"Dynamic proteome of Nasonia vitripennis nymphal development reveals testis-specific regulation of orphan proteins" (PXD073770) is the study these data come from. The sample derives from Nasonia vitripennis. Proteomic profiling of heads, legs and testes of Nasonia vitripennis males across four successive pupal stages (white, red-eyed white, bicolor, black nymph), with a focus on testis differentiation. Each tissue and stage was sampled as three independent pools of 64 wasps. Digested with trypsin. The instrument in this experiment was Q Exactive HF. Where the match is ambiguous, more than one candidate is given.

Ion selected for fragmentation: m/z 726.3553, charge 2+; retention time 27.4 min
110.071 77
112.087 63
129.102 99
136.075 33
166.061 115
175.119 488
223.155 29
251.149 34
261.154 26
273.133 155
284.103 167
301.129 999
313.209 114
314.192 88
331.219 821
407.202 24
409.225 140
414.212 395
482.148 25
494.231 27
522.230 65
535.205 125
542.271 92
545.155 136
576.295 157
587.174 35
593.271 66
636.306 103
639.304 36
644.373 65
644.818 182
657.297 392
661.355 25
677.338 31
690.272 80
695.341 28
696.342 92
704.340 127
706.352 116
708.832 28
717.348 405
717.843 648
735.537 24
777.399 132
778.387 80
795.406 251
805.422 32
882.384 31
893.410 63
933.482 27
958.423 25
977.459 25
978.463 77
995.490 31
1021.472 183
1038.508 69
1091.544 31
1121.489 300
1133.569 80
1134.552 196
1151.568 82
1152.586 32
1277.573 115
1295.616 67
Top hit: YHIQDTTFDRR - 99%
Modified residues: none | Error: +0.5 ppm | Bonds covered: 7 of 10 | Precursor neutral mass: 1450.696 Da | Order not fixed by the main ion series: T6-D9
Annotation: 110.071 (imm. H), 112.087 (imm. R-NH3), 136.075 (imm. Y), 175.119 (y1), 223.155 (int HI-CO), 251.149 (int HI), 273.133 (a2), 301.129 (b2), 313.209 (y2-H2O), 314.192 (y2-NH3), 331.219 (y2), 414.212 (b3), 494.231 (int HIQD), 542.271 (b4), 576.295 (y9++), 636.306 (y10-NH3++), 639.304 (b10++), 644.818 (y10++), 657.297 (b5), 677.338 (y5-NH3), 717.348 (parent-H2O++), 717.843 (parent-NH3++), 777.399 (y6-H2O), 778.387 (y6-NH3), 795.406 (y6), 893.410 (y7-NH3), 1021.472 (y8-NH3), 1038.508 (y8), 1121.489 (b9), 1133.569 (y9-H2O), 1134.552 (y9-NH3), 1151.568 (y9), 1277.573 (b10)